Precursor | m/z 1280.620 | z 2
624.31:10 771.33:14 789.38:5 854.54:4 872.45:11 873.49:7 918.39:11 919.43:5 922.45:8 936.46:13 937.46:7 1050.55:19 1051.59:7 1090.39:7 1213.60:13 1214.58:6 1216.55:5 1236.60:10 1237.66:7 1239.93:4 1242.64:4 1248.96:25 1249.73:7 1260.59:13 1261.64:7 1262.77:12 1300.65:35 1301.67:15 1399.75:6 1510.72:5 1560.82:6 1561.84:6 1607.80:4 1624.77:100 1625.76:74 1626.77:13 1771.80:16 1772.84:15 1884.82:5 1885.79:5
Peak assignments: 922.45 = y8; 1050.55 = y10; 1213.60 = y11; 1300.65 = y12; 1399.75 = y13; 1624.77 = y15; 1771.80 = y16; 1884.82 = y17; 789.38 = b6; 936.46 = b7; 1260.59 = b10; 1607.80 = y15-NH3; 771.33 = b6-H2O; 918.39 = b7-H2O; 1242.64 = b10-H2O; 937.46 = b7 iso1; 1051.59 = y10 iso1; 1214.58 = y11 iso1; 1261.64 = b10 iso1; 1301.67 = y12 iso1; 1625.76 = y15 iso1; 1772.84 = y16 iso1; 1885.79 = y17 iso1
Top candidate: FFSFFLM(+15.99)PQVSYGASM(+15.99)ELLSAR, very likely
Elemental formula: C119H174N26O33S2
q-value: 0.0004
Precursor neutral mass: 2559.225 Da
Order taken from the database: F1-F5, P8-Q9, G13-A14, S15-R22

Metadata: Recorded for this sample: run type: standard; material: synthetic tryptic peptide pool. Fragment spectra were generated by CID and measured on Orbitrap Fusion ETD. Expect fragment mass errors of up to 0.5 m/z. No biological sample was used; the peptides were synthesised.